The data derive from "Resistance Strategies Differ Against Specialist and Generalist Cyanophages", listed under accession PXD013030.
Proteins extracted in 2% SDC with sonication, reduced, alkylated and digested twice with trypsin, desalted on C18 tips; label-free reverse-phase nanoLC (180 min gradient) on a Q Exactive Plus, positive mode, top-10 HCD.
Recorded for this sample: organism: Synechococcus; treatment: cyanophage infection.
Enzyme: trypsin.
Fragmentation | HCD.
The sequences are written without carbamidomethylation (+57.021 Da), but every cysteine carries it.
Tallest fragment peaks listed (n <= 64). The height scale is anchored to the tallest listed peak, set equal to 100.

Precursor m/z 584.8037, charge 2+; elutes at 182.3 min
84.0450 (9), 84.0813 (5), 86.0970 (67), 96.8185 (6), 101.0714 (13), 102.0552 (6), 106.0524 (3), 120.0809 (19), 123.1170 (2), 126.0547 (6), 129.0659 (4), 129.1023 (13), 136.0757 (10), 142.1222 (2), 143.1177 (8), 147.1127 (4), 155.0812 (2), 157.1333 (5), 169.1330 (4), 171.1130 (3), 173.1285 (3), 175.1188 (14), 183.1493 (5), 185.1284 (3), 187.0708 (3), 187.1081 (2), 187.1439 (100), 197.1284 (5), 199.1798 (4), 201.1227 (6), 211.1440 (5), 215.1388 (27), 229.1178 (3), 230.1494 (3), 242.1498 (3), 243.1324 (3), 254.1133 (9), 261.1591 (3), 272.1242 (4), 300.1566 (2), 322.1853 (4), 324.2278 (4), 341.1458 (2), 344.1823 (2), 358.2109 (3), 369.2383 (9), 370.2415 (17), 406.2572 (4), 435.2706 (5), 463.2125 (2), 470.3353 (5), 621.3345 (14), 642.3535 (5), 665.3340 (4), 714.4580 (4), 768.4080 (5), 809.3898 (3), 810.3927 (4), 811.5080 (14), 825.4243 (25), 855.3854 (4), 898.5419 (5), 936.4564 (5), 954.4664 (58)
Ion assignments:
mz,ion
84.05,Imm-E-H2O
86.10,Imm-L/I
102.06,Imm-E
120.08,Imm-F
175.12,y(1)+
187.07,internal EG
187.14,a(2)+
197.13,b(2)-H2O+
215.14,b(2)+
243.13,internal IE
261.16,internal LF
300.16,internal IEG
322.19,y(2)+
344.18,b(3)+
435.27,y(3)+
621.33,y(5)+
768.41,y(6)+
825.42,y(7)+
936.46,y(8)-H2O+
954.47,y(8)+
Leading candidate: TIEGFGELFR
Match confidence: very strong
Modified residues: none; Calculated mass: 1167.5924 Da; Mass error: +0.4 ppm; Bond coverage: 7 of 9